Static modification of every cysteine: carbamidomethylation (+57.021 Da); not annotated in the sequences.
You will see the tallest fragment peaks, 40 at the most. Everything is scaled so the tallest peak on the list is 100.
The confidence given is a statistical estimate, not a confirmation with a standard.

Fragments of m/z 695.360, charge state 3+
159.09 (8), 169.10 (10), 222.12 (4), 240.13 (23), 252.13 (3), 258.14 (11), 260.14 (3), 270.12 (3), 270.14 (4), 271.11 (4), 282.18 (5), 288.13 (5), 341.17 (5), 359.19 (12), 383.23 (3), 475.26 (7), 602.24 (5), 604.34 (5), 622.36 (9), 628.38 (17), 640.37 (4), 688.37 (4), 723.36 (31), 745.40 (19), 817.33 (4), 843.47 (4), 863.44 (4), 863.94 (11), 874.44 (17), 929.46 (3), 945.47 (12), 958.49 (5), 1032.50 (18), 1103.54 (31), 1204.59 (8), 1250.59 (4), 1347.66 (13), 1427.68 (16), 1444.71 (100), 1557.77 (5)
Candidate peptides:
  EKTPALPPYEDNTPAGQKK 99%
Mods: none; Calculated monoisotopic mass: 2083.0586 Da; Matched intensity: 55%; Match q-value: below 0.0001; Protein: Valine--tRNA ligase, mitochondrial (SMACR_05409, A0A8S8ZMW2); Residues: 102-120; Protein's organism: Sordaria macrospora; Residues whose order the peaks leave open: E1-K2, P4-L6, Y9-E10, N12-T13, P14-K19
Identified fragments:
1444.71: y13+
240.13: b2-H2O+
628.38: y6+
1427.68: y13-NH3+
1347.66: y12+
359.19: b3+
258.14: b2+
169.10: internal PA
622.36: b6-H2O+
958.49: y9+
282.18: internal PAL
602.24: internal PPYED
270.14: internal TPA
843.47: y8+
640.37: b6+
863.44: y16++
1250.59: y11+
252.13: internal TPA-H2O
383.23: internal TPAL

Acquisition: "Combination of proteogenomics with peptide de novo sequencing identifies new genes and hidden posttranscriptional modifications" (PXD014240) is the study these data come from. Biological source: Sordaria macrospora. Sample details: strain: R19027 (wild type); genotype: wild type; genome: PRJNA391581; material: mycelium; time: 7 days; medium: BMM liquid medium; method: trypsin digestion, pH 8. Cleavage enzyme: trypsin.